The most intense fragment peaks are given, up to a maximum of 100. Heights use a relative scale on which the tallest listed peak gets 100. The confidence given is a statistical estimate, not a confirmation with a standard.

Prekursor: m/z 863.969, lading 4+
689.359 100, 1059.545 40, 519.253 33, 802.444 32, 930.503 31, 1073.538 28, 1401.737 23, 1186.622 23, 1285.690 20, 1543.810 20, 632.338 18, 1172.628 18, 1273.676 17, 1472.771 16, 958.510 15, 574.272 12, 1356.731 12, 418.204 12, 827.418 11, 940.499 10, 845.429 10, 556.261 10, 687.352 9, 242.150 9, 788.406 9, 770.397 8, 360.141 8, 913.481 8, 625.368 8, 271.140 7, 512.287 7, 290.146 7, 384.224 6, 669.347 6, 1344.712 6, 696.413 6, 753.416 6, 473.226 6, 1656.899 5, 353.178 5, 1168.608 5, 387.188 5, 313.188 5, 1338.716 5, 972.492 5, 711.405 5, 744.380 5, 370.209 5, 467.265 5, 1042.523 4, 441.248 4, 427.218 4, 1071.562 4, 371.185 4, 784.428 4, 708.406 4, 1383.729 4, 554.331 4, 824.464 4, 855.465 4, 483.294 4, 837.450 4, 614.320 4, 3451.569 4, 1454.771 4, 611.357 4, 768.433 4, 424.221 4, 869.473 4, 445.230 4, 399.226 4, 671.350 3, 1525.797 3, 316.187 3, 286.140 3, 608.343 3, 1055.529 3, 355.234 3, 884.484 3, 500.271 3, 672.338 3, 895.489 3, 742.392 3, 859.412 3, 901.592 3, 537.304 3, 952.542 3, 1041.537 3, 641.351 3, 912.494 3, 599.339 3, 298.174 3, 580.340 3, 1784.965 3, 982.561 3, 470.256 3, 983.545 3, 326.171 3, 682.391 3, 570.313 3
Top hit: TITEEITGIDIVAAQIQIAAGATLEQLGLTQDR, probability 99%
Intensity explained: 81%; Cleavages seen: 27 of 32; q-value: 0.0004; Cleavage: one end was not made by the enzyme
Matched peaks: y2 290.15 | y3 418.20 | y4 519.25 | y5 632.34 | y6 689.36 | y7 802.44 | y8 930.50 | y9 1059.55 | y10 1172.63 | y11 1273.68 | y12 1344.71 | y13 1401.74 | y14 1472.77 | y15 1543.81 | y16 1656.90 | y17 1784.97 | b3 316.19 | b4 445.23 | b5 574.27 | b6 687.35 | b7 788.41 | b8 845.43 | b9 958.51 | b10 1073.54 | b11 1186.62 | b12 1285.69 | b13 1356.73 | y6-H2O 671.35 | y6-NH3 672.34 | y7-H2O 784.43 | y8-H2O 912.49 | y8-NH3 913.48 | y9-H2O 1041.54 | y9-NH3 1042.52 | y14-H2O 1454.77 | y15-H2O 1525.80 | b3-H2O 298.17 | b4-H2O 427.22 | b5-H2O 556.26 | b6-H2O 669.35 | b7-H2O 770.40 | b8-H2O 827.42 | b9-H2O 940.50 | b10-H2O 1055.53 | b11-H2O 1168.61 | b13-H2O 1338.72 | internal QI 242.15 | internal AAQ 271.14 | internal GID 286.14 | internal AQI 313.19 | internal IQI 355.23 | internal TEE 360.14 | internal QIQ 370.21 | internal AAQI 384.22 | internal TGID 387.19 | internal GIDI 399.23 | internal AQIQ 441.25 | internal ITEE 473.23 | internal QIQI 483.29

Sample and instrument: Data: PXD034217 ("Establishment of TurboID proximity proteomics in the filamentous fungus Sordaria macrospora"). Biological source: Sordaria macrospora. The sample: material: mycelium; medium: Sordaria Westergaard's medium with 50 nM biotin and 40 mg/L arginine; time: 4 days growth; treatment: biotin boost 10 µM, 30 min; extract: biotin affinity purification (Strep-Tactin). The sample was digested using trypsin. Acquired on Q Exactive HF. Fragment m/z values are singly charged equivalents where a charge could be assigned, and as recorded otherwise.